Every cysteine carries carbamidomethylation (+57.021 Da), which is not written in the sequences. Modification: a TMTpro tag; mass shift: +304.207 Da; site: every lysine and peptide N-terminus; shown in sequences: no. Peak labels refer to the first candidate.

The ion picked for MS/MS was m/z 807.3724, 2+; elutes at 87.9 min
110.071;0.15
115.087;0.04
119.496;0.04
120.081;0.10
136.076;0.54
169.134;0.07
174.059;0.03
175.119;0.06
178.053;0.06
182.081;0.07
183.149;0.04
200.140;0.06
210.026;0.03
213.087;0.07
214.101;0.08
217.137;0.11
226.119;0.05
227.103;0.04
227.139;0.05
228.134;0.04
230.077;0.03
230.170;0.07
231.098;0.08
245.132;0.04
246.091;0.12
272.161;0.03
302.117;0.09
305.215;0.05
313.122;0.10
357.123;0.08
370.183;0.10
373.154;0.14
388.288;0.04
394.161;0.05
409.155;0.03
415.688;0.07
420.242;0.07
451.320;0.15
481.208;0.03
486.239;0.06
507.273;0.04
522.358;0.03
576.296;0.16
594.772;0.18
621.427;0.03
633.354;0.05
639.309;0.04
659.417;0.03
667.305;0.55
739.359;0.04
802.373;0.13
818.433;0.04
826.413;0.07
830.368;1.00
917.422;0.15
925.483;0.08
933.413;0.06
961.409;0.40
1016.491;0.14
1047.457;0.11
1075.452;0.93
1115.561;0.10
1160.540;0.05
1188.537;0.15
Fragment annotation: [(182.081, "y1 +Y"), (313.122, "y2 +M"), (420.242, "b1 +D"), (507.273, "b2 +S"), (667.305, "b3 +C"), (830.368, "b4 +Y"), (961.409, "b5 +M"), (1075.452, "b6 +N"), (1188.537, "b7 +I"), (639.309, "a3"), (802.373, "a4"), (933.413, "a5"), (1047.457, "a6"), (1160.540, "a7"), (200.140, "internal NI-CO"), (217.137, "internal IM-CO"), (228.134, "internal NI"), (245.132, "internal IM"), (246.091, "internal MN"), (409.155, "internal YMN"), (136.076, "immonium Y"), (305.215, "whole tag")]
Sequences that fit:
1. DSCYMNIIMY (confidence 99%)
Modified residues: only the fixed ones
Chemical formula: C64[13C]7H109N13[15N]2O21S3
Calculated monoisotopic mass: 1612.7260 Da
Matched intensity: 61%
Bonds covered: 9 of 9
Source protein: L-gulonolactone oxidase (Gulo, P58710)
Neutral mass: 1612.730 Da
Residues whose order the peaks leave open: none

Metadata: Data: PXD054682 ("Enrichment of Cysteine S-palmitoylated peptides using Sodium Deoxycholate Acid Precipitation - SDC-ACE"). Species listed for the study: Acyrthosiphon pisum and Mus musculus. Sample conditions: material: tissue membrane protein fraction (pooled TMT mix of six tissues); tmt channels: kidney, heart, brain, liver, brown adipose tissue, white adipose tissue (2 replicates each), tissue mixture; extract: SDC-ACE enriched de-palmitoylated peptides; method: TMTpro labelling, high pH RP fractionation, Orbitrap Exploris 480, HCD; fraction: high pH fraction 04. Peptides were generated by digestion with trypsin. Method used for fragmentation: HCD.